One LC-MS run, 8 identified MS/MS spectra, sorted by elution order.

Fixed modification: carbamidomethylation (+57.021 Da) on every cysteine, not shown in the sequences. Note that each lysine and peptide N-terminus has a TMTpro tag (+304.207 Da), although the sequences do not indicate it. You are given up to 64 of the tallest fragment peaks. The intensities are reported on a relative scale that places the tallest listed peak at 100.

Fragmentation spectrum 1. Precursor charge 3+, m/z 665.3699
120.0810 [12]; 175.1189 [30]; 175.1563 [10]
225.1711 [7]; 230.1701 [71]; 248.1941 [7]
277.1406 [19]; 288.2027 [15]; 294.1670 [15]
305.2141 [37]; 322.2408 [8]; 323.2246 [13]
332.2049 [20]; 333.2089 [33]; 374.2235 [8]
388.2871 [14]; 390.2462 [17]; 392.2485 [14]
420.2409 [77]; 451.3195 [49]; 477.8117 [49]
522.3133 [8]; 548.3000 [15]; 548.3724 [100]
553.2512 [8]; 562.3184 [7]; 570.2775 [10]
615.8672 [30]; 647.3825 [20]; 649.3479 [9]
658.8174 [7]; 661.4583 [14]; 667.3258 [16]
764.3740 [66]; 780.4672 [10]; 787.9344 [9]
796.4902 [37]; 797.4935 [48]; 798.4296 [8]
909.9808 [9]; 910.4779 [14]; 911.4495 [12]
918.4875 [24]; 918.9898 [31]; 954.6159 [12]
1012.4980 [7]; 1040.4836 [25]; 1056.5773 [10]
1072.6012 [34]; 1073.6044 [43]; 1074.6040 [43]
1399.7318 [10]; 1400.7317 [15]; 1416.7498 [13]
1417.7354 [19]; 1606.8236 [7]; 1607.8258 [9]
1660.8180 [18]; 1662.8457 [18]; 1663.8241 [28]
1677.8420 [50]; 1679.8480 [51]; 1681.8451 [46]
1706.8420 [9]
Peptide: DQTDFEHRIPK (confidence 99%)
Formula: C76[13C]14H142N20[15N]4O26
Peak assignments: 120.0810 immonium F, 305.2141 whole tag, 392.2485 a1, 420.2409 b1, 451.3195 y1, 477.8117 y5^2, 548.3000 b2, 548.3724 y2, 570.2775 int FEHR, 615.8672 y7^2, 649.3479 b3, 658.8174 b8-NH3^2, 661.4583 y3, 667.3258 b8^2, 764.3740 b4, 787.9344 y10^2, 911.4495 b5, 954.6159 y5, 1040.4836 b6

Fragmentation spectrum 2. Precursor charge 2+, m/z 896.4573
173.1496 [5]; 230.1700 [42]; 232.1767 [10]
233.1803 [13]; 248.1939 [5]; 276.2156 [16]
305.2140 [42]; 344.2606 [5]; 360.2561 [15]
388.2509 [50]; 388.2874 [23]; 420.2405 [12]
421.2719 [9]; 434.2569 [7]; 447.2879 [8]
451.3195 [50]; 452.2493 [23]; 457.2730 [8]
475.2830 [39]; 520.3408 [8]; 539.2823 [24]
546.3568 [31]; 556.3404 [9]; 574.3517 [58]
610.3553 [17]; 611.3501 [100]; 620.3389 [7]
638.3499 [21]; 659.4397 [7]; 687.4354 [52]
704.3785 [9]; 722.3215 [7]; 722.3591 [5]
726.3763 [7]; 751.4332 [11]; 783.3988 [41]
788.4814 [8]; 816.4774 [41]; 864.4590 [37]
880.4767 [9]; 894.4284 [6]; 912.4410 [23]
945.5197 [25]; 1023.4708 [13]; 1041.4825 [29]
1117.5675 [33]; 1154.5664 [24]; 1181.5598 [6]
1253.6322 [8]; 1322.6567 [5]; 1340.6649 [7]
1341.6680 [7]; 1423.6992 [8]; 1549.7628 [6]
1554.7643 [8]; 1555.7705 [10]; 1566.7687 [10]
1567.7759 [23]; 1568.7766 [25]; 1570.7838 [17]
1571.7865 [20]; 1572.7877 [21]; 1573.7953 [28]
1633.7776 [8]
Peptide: M[Oxidation]SVIEEGDCK (confidence 99%)
Formula: C62[13C]14H128N14[15N]4O26S2
Peak assignments: 305.2140 whole tag, 451.3195 y1, 452.2493 b1, 475.2830 b2-CH4SO, 539.2823 b2, 574.3517 b3-CH4SO, 610.3553 a3, 611.3501 y2, 620.3389 b3-H2O, 638.3499 b3, 687.4354 b4-CH4SO, 726.3763 y3, 751.4332 b4, 783.3988 y4, 816.4774 b5-CH4SO, 864.4590 precursor-CH4SO^2, 880.4767 b5, 894.4284 y5-H2O, 912.4410 y5, 945.5197 b6-CH4SO, 1023.4708 y6-H2O, 1041.4825 y6, 1117.5675 b8-CH4SO, 1154.5664 y7, 1181.5598 b8, 1253.6322 y8, 1322.6567 y9-H2O, 1340.6649 y9, 1341.6680 y9 M+1

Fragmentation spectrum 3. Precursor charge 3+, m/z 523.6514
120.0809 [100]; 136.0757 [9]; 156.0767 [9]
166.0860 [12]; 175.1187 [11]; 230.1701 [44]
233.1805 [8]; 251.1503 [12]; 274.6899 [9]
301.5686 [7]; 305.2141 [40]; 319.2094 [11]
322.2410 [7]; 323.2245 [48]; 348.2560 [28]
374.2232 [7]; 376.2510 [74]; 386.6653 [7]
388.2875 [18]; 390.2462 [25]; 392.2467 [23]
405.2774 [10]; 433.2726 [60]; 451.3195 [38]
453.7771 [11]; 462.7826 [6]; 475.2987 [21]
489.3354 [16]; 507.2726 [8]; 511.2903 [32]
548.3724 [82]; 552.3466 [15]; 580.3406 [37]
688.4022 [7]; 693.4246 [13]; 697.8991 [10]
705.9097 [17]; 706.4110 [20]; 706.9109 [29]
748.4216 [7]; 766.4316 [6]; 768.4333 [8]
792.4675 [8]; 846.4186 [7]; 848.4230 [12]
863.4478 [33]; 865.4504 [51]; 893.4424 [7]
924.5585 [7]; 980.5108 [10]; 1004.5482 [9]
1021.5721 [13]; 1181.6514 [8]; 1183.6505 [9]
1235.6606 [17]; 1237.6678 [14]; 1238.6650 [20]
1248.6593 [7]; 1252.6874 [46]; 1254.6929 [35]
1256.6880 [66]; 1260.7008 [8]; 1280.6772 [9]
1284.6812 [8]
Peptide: QFLGRDPK (confidence 98%)
Formula: C59[13C]14H119N15[15N]4O18
Peak assignments: 120.0809 immonium F, 274.6899 y2^2, 305.2141 whole tag, 405.2774 a1, 433.2726 b1, 451.3195 y1, 453.7771 b5^2, 511.2903 b6^2, 548.3724 y2, 552.3466 a2, 580.3406 b2, 693.4246 b3, 1004.5482 b6-NH3, 1021.5721 b6

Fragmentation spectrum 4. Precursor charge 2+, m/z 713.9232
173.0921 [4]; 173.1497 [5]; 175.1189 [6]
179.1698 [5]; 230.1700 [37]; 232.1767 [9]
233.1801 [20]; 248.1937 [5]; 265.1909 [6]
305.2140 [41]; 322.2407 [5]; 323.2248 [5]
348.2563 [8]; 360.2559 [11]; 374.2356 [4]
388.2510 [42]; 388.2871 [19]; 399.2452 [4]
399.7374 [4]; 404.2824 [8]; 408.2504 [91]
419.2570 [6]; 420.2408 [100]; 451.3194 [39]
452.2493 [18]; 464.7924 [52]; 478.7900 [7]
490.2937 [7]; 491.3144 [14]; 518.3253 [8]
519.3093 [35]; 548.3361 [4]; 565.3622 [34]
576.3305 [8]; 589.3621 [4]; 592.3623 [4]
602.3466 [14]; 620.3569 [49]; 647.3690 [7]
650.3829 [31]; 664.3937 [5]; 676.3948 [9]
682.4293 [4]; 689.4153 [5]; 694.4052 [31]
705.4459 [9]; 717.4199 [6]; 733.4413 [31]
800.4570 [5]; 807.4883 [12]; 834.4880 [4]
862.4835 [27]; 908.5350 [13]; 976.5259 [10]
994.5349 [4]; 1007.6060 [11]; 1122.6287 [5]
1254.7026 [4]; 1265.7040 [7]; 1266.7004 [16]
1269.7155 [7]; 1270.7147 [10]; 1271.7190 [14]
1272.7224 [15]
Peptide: DVTIENK (confidence 99%)
Formula: C50[13C]14H109N11[15N]4O20
Peak assignments: 305.2140 whole tag, 420.2408 b1, 451.3194 y1, 491.3144 a2, 519.3093 b2, 548.3361 y2-NH3, 565.3622 y2, 592.3623 a3, 602.3466 b3-H2O, 620.3569 b3, 676.3948 y3-H2O, 694.4052 y3, 705.4459 a4, 733.4413 b4, 807.4883 y4, 834.4880 a5, 862.4835 b5, 908.5350 y5, 976.5259 b6, 1007.6060 y6

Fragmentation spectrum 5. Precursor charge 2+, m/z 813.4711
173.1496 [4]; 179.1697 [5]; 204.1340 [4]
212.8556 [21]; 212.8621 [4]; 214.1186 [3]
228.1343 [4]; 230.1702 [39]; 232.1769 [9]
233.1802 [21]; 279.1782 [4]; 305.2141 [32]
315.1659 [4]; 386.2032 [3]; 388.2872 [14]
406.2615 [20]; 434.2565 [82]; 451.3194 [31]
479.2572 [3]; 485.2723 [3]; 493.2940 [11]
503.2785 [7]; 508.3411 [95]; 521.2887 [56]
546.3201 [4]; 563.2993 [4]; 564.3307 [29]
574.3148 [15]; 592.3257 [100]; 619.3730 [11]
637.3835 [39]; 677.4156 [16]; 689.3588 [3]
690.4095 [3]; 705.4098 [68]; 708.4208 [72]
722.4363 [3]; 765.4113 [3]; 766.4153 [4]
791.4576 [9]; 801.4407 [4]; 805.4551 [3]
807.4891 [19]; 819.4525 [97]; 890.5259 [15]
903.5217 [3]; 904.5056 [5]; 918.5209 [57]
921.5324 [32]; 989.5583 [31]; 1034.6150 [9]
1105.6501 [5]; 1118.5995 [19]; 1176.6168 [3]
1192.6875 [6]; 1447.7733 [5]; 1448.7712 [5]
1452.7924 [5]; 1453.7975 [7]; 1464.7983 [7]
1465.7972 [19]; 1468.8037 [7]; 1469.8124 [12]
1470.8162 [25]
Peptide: ESAINVAEGK (confidence 99%)
Formula: C58[13C]14H122N14[15N]4O23
Peak assignments: 214.1186 int NV, 228.1343 int IN, 305.2141 whole tag, 386.2032 int SAIN, 406.2615 a1, 434.2565 b1, 451.3194 y1, 493.2940 a2, 503.2785 b2-H2O, 508.3411 y2, 521.2887 b2, 564.3307 a3, 574.3148 b3-H2O, 592.3257 b3, 619.3730 y3-H2O, 637.3835 y3, 677.4156 a4, 690.4095 y4-H2O, 705.4098 b4, 708.4208 y4, 791.4576 a5, 801.4407 b5-H2O, 807.4891 y5, 819.4525 b5, 890.5259 a6, 903.5217 y6-H2O, 904.5056 y6-NH3, 918.5209 b6, 921.5324 y6, 989.5583 b7, 1034.6150 y7, 1105.6501 y8, 1118.5995 b8, 1192.6875 y9

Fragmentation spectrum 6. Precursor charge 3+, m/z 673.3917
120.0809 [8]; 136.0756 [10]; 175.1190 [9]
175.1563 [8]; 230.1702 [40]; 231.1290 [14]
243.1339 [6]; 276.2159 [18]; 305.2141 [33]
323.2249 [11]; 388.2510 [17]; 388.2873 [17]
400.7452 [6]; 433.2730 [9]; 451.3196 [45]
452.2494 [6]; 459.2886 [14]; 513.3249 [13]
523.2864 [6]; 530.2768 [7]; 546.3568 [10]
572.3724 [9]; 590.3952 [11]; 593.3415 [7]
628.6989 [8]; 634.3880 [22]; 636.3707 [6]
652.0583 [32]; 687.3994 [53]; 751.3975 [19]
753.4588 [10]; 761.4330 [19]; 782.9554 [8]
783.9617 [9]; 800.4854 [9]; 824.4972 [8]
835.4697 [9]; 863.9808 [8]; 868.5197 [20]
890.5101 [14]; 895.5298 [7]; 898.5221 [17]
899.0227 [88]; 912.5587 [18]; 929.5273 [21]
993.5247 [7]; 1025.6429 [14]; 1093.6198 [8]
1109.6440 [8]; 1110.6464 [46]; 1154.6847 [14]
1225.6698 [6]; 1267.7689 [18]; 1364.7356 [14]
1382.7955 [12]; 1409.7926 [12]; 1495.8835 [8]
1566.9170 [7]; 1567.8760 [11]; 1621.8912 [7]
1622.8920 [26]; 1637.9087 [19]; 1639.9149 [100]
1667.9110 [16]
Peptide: M[Oxidation]ALDIEIAAYRK (confidence 99%)
Formula: C78[13C]14H154N18[15N]4O25S
Peak assignments: 136.0756 immonium Y, 305.2141 whole tag, 451.3196 y1, 452.2494 b1, 459.2886 b2-CH4SO, 513.3249 y6^2, 523.2864 b2, 572.3724 b3-CH4SO, 590.3952 y2-NH3, 634.3880 y8^2, 636.3707 b3, 652.0583 precursor-CH4SO^3, 687.3994 b4-CH4SO, 751.3975 b4, 753.4588 y3-NH3, 783.9617 y11^2, 800.4854 b5-CH4SO, 824.4972 y4-NH3, 895.5298 y5-NH3, 912.5587 y5, 929.5273 b6-CH4SO, 993.5247 b6, 1025.6429 y6, 1154.6847 y7, 1267.7689 y8, 1382.7955 y9, 1495.8835 y10, 1566.9170 y11

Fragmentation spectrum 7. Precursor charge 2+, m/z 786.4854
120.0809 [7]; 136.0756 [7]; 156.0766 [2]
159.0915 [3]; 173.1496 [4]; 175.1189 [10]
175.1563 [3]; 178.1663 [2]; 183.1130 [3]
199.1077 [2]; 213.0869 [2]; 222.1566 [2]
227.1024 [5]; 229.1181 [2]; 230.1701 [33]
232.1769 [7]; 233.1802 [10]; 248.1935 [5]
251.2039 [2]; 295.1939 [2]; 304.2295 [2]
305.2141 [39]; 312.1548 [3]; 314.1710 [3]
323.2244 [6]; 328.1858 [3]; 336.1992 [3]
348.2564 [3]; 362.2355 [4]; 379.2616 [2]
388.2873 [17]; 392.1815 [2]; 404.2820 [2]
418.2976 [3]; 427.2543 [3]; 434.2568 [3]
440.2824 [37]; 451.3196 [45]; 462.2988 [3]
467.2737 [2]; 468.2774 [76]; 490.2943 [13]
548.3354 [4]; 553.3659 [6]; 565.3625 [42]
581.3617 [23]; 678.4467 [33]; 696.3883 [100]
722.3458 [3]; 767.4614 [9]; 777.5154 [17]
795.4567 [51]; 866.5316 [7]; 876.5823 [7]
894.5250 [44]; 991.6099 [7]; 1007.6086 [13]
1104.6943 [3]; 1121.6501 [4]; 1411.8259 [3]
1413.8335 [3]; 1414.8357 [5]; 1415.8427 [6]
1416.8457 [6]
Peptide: YIDVVINK (confidence 99%)
Formula: C61[13C]14H124N12[15N]4O19
Peak assignments: 136.0756 immonium Y, 229.1181 int ID, 305.2141 whole tag, 314.1710 int DVV, 328.1858 int IDV, 427.2543 int IDVV, 440.2824 a1, 451.3196 y1, 468.2774 b1, 548.3354 y2-NH3, 553.3659 a2, 565.3625 y2, 581.3617 b2, 678.4467 y3, 696.3883 b3, 767.4614 a4, 777.5154 y4, 795.4567 b4, 866.5316 a5, 876.5823 y5, 894.5250 b5, 991.6099 y6, 1007.6086 b6, 1104.6943 y7, 1121.6501 b7

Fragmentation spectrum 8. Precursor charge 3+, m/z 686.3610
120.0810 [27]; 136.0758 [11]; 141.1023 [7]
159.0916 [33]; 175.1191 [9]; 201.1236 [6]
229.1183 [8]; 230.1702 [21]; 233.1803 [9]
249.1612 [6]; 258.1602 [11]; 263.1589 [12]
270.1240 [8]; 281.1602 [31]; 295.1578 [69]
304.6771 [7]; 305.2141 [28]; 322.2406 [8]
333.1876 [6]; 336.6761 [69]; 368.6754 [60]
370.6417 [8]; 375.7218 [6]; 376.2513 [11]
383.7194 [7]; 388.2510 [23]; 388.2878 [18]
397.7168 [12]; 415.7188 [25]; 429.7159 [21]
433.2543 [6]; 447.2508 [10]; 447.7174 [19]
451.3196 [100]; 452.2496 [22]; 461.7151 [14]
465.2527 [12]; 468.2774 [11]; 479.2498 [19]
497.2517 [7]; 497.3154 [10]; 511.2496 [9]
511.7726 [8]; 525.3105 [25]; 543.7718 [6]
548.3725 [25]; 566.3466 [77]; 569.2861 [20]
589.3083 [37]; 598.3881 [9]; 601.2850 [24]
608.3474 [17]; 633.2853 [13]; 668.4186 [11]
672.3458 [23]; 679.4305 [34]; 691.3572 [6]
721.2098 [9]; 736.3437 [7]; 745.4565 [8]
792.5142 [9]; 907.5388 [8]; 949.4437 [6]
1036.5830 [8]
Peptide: M[Oxidation]HM[Oxidation]WVEDLLDK (confidence 99%)
Formula: C79[13C]14H147N17[15N]4O26S2
Peak assignments: 159.0916 immonium W, 201.1236 int VE-CO, 229.1183 int VE, 295.1578 b2^2, 305.2141 whole tag, 368.6754 b3^2, 388.2510 y4-NH3^2, 451.3196 y1, 452.2496 b1, 461.7151 b4^2, 511.2496 b5^2, 525.3105 b2-CH4SO, 566.3466 y2, 589.3083 b2, 633.2853 b7^2, 672.3458 b3-CH4SO, 679.4305 y3, 736.3437 b3, 792.5142 y4, 907.5388 y5, 1036.5830 y6

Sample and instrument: organism=Rattus norvegicus. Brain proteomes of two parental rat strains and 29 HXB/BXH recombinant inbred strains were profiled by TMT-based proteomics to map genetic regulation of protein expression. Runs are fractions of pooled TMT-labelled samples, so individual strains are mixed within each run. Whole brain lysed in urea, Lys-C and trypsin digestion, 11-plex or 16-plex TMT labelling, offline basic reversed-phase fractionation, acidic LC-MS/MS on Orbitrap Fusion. Conditions of this sample: material: whole brain. Protease for the digest: trypsin. Fragmentation: HCD; instrument: Orbitrap Fusion.